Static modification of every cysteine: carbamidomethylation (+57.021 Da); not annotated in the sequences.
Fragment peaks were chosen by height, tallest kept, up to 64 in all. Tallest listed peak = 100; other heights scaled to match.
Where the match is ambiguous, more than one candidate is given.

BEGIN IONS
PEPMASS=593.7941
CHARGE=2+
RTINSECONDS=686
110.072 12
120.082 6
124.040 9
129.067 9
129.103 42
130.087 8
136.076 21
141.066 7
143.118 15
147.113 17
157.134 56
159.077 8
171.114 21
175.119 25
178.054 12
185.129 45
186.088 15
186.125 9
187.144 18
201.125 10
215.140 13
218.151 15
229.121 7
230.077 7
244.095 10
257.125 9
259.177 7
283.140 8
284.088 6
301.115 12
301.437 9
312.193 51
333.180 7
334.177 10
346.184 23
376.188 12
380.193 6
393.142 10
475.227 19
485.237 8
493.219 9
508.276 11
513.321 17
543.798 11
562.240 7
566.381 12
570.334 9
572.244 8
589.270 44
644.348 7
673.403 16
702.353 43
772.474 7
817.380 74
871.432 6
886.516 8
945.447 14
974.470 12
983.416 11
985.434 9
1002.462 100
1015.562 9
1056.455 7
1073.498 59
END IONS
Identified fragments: 129.067: int AG | 157.134: a2 | 175.119: y1 | 185.129: b2 | 186.088: int GQ | 244.095: int QD | 257.125: int AGQ | 301.115: int GQD | 346.184: y3 | 475.227: y4 | 485.237: b5 | 493.219: y9-NH3^2 | 572.244: y5-NH3 | 589.270: y5 | 702.353: y6 | 817.380: y7 | 945.447: y8 | 985.434: y9-NH3 | 1002.462: y9 | 1073.498: y10
Rank 1: IAGQDLNEGNR (confidence 99%)
Molecular formula: C47H79N17O19
Precursor error: -0.1 ppm
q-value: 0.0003
From protein: Plastin-2 (lcp1, Q6P698)
Protein positions: 476-486
Organism: Danio rerio

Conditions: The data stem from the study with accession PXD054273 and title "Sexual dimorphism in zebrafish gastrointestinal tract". Organism of origin: Danio rerio. Sample details: material: gastrointestinal tract. Protease for the digest: trypsin. Instrument: Q Exactive HF (fragmentation by HCD).